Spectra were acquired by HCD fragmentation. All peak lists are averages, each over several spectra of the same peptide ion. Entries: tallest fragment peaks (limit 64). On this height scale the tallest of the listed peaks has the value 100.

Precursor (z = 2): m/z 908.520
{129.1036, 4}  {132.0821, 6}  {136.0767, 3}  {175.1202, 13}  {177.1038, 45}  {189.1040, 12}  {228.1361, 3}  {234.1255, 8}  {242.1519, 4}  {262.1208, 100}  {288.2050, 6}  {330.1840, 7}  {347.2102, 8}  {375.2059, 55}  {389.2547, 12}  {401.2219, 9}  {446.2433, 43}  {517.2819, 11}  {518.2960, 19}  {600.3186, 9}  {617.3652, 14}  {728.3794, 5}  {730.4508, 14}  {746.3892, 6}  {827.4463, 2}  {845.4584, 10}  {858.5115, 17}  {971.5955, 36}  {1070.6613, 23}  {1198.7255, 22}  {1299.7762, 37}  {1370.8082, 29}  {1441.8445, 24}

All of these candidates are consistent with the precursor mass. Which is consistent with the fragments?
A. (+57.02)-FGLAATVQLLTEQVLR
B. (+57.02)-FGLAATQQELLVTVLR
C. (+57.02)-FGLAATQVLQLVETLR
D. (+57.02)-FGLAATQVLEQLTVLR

Candidate C. The b and y ion matches total 13 for A, 12 for B, 19 for C and 15 for D.

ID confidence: almost certain
Annotated peaks:
m/z 175.1202: y1
m/z 288.2050: y2
m/z 389.2547: y3
m/z 518.2960: y4
m/z 617.3652: y5
m/z 730.4508: y6
m/z 858.5115: y7
m/z 971.5955: y8
m/z 1070.6613: y9
m/z 1198.7255: y10
m/z 1299.7762: y11
m/z 1370.8082: y12
m/z 1441.8445: y13
m/z 262.1208: b2
m/z 375.2059: b3
m/z 446.2433: b4
m/z 517.2819: b5
m/z 746.3892: b7
m/z 845.4584: b8
m/z 600.3186: b6-H2O
m/z 728.3794: b7-H2O
m/z 827.4463: b8-H2O
m/z 177.1038: a1
m/z 234.1255: a2
m/z 347.2102: a3
m/z 228.1361: internal-QV
m/z 242.1519: internal-LQ